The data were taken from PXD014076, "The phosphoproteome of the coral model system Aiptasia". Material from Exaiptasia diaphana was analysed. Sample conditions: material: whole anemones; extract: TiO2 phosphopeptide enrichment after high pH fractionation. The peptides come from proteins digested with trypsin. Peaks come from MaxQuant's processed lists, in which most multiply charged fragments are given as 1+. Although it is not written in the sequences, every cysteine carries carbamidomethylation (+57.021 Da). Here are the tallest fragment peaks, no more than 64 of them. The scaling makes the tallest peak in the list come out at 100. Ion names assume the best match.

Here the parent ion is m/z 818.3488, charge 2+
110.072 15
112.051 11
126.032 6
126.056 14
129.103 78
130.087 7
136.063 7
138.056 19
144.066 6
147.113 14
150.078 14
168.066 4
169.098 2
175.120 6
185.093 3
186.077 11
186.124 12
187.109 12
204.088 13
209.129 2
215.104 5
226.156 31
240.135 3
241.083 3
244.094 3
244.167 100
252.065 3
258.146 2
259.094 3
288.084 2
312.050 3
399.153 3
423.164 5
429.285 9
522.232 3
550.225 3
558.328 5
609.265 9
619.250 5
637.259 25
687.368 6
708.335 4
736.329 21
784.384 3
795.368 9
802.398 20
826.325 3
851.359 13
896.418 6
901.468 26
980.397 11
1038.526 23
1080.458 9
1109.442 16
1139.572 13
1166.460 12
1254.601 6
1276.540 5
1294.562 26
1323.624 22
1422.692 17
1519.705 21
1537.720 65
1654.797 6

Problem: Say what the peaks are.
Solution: y1 +K (147.11), y2 +P (244.17), y4 +GK (429.29), y5 +E (558.33), y6 +E (687.37), y7 +D (802.40), y8 +V (901.47), y9 +H (1038.53), y10 +T (1139.57), y11 +D (1254.60), b2 +DV (215.10), y1-H2O (129.10), y1-NH3 (130.09), y2-H2O (226.16), y7-H2O (784.38), y12-H3PO4 (1323.62), y13-H3PO4 (1422.69), b4-H3PO4 (399.15), b6-H3PO4 (637.26), b7-H3PO4 (736.33), b8-H3PO4 (851.36), b9-H3PO4 (980.40), b10-H3PO4 (1109.44), b11-H3PO4 (1166.46), b12-H3PO4 (1294.56), a2 (187.11), int(GK) (186.12), int(EE-H2O) (241.08), int(EE) (259.09), imm. H (110.07)

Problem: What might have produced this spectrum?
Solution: DVS[Phospho]DTHVDEEGKPK - confident, 99%

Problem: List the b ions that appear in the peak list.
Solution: b2.

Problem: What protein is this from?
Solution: Uncharacterized protein (A0A913XAP5), residues 851 to 864.